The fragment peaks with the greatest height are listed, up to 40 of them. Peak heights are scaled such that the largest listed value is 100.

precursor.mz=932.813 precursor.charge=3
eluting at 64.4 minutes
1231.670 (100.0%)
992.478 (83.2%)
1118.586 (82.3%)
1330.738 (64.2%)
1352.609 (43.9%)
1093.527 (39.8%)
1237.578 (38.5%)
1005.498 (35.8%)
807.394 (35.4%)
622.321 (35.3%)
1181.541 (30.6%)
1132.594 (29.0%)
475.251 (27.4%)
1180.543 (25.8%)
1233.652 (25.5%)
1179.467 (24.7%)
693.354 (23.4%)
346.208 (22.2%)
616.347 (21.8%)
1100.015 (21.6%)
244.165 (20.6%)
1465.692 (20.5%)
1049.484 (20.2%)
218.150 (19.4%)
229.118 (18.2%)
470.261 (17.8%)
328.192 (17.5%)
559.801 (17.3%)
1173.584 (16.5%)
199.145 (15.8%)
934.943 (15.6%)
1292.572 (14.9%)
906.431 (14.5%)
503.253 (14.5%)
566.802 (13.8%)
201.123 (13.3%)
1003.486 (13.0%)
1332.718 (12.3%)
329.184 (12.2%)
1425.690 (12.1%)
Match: VVENTPHEVLLVLDGSTGQNAFEQAK isolated at M+1 - 90%
Chemical formula: C122H195N33O42 | Explained intensity: 69% | Measured neutral mass: 2795.417 Da (M+1 peak)
Annotation: 218.150 = y2, 346.208 = y3, 475.251 = y4, 622.321 = y5, 693.354 = y6, 807.394 = y7, 992.478 = y9, 1093.527 = y10, 1237.578 = y12, 1352.609 = y13, 1465.692 = y14, 199.145 = b2, 906.431 = b8, 1005.498 = b9, 503.253 = b9(2+), 1118.586 = b10, 559.801 = b10(2+), 1231.670 = b11, 1330.738 = b12, 201.123 = y2-17, 329.184 = y3-17, 229.118 = internal-VE

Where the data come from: Species sampled: Maribacter sp. MAR_2009_72. Sample conditions: strain: MAR_2009_72 (DSM 29384); material: cells; medium: HaHa_100V with 0.3 g/L casamino acids; treatment: galactose; dose: 2 g/L; time: harvest at OD600 0.25. Proteins were cut into peptides with trypsin. Acquisition details: instrument Q Exactive HF, fragmentation HCD.